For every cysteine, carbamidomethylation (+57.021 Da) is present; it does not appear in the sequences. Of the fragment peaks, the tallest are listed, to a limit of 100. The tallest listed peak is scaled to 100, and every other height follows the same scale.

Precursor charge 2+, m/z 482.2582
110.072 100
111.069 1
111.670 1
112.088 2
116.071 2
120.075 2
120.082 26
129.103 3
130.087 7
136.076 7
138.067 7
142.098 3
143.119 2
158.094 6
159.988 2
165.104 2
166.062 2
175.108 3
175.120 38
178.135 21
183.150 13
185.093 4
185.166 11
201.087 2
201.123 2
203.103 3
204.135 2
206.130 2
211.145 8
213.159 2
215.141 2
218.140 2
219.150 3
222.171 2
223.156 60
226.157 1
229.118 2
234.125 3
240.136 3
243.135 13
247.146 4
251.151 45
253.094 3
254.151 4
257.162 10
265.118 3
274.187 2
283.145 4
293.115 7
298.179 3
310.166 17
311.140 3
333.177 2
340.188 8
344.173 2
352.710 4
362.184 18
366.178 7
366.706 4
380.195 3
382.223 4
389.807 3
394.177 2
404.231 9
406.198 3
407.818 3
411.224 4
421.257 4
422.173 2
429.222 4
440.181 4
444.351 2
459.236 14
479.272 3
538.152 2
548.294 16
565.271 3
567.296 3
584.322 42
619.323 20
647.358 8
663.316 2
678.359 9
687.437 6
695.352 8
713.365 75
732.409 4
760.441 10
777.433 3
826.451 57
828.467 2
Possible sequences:
  HLEYFVR | 99%
Modified residues: none
Formula: C46H66N12O11
Intensity explained: 66%
Backbone bonds with an ion: 6 of 6
From protein: Tyrosine 3-monooxygenase (TH, P07101)
Fragment assignments: [(175.120, "y1+"), (274.187, "y2+"), (421.257, "y3+"), (584.322, "y4+"), (713.365, "y5+"), (826.451, "y6+"), (251.151, "b2+"), (380.195, "b3+"), (158.094, "y1-NH3+"), (257.162, "y2-NH3+"), (404.231, "y3-NH3+"), (567.296, "y4-NH3+"), (695.352, "y5-H2O+"), (362.184, "b3-H2O+"), (223.156, "a2+"), (215.141, "int LE-CO"), (219.150, "int FV-CO"), (243.135, "int LE"), (247.146, "int FV"), (265.118, "int EY-CO"), (283.145, "int YF-CO"), (293.115, "int EY"), (311.140, "int YF"), (406.198, "int LEY"), (422.173, "int EYF-H2O"), (440.181, "int EYF"), (110.072, "imm(H)"), (112.088, "imm(R-NH3)"), (120.082, "imm(F)"), (136.076, "imm(Y)")]

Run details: Sample: Homo sapiens. Fragment ions were generated by HCD.